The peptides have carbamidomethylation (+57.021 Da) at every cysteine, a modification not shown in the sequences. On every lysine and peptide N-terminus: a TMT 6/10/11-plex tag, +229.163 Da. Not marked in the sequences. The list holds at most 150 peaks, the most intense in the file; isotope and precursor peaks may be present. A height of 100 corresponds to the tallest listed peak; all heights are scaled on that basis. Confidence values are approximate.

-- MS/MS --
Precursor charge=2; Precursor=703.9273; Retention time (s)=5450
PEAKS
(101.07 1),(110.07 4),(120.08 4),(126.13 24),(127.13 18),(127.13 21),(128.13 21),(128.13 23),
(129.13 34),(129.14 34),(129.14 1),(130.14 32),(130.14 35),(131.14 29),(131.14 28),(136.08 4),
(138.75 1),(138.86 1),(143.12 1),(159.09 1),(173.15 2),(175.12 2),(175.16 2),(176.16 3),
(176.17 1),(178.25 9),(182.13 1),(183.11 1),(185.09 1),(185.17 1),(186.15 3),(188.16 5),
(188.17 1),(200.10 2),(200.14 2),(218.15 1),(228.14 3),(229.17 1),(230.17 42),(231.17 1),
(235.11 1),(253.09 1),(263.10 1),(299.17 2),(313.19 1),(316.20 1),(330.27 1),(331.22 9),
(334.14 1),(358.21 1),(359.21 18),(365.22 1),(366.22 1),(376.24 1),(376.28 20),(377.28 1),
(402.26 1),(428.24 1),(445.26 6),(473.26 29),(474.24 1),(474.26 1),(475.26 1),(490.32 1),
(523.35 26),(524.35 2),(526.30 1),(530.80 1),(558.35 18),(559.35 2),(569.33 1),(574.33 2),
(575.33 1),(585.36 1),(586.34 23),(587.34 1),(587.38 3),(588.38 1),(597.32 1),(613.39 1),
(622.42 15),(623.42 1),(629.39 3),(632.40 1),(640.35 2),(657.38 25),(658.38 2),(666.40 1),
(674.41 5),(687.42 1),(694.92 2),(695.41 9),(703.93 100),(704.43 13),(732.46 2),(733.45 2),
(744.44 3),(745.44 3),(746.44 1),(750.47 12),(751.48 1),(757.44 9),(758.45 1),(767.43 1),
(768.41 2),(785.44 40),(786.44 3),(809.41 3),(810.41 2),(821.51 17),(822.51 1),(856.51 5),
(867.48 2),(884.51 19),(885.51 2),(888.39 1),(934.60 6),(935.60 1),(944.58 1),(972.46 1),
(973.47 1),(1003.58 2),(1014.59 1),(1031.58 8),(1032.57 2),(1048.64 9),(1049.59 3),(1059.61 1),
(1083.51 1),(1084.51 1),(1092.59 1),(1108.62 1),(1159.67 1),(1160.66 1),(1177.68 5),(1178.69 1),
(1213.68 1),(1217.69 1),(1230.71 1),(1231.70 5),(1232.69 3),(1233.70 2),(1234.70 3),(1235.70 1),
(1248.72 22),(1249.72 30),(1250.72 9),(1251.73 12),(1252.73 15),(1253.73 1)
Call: ENLAQVFK
Chance of being right: 99%
Molecular formula: C59[13C]8H109N13[15N]2O17; Calculated mass: 1405.8335 Da; Explained intensity: 79%; Backbone bonds with an ion: 7 of 7; Protein match: DegT/DnrJ/EryC1/StrS aminotransferase (Dhaf_1037, B8FZM3); Position in protein: 204-211; Organism: Desulfitobacterium hafniense; Residues whose order the peaks leave open: none
Peak assignments: [(703.93, "prec++"), (230.17, "intact tag"), (785.44, "b5+"), (130.14, "reporter ion"), (129.13, "reporter ion"), (129.14, "reporter ion"), (130.14, "reporter ion"), (131.14, "reporter ion"), (473.26, "b2+"), (131.14, "reporter ion"), (523.35, "y2+"), (657.38, "b4+"), (126.13, "reporter ion"), (586.34, "b3+"), (128.13, "reporter ion"), (128.13, "reporter ion"), (127.13, "reporter ion"), (376.28, "y1+"), (884.51, "b6+"), (127.13, "reporter ion"), (359.21, "b1+"), (558.35, "a3+"), (821.51, "y5+"), (622.42, "y3+"), (704.43, "prec++ isotope"), (750.47, "y4+"), (1048.64, "y7+"), (757.44, "a5+"), (331.22, "a1+"), (695.41, "prec-NH3++"), (1031.58, "b7+"), (934.60, "y6+"), (445.26, "a2+"), (856.51, "a6+"), (120.08, "immonium F"), (786.44, "b5+ isotope"), (629.39, "a4+"), (228.14, "int. NL"), (885.51, "b6+ isotope"), (733.45, "y4-NH3+"), (299.17, "int. NLA"), (1003.58, "a7+"), (200.14, "int. NL-CO"), (559.35, "a3+ isotope"), (200.10, "int. AQ"), (732.46, "y4-H2O+"), (768.41, "b5-NH3+"), (694.92, "prec-H2O++"), (867.48, "b6-NH3+"), (658.38, "b4+ isotope"), (524.35, "y2+ isotope"), (640.35, "b4-NH3+"), (751.48, "y4+ isotope"), (474.26, "b2+ isotope"), (231.17, "intact tag isotope"), (822.51, "y5+ isotope"), (587.34, "b3+ isotope"), (623.42, "y3+ isotope"), (313.19, "int. LAQ"), (377.28, "y1+ isotope"), (758.45, "a5+ isotope"), (767.43, "b5-H2O+"), (935.60, "y6+ isotope"), (129.14, "reporter ion"), (101.07, "immonium Q")]

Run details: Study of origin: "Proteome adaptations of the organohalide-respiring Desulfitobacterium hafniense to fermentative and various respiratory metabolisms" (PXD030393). Source organism: Desulfitobacterium hafniense DCB-2. Experimental condition: strain: DCB-2; material: cells; extract: OFF-Gel peptide fraction; fraction: 04. The digest was prepared with trypsin. MS2 spectra: HCD, acquired on Orbitrap Fusion Lumos.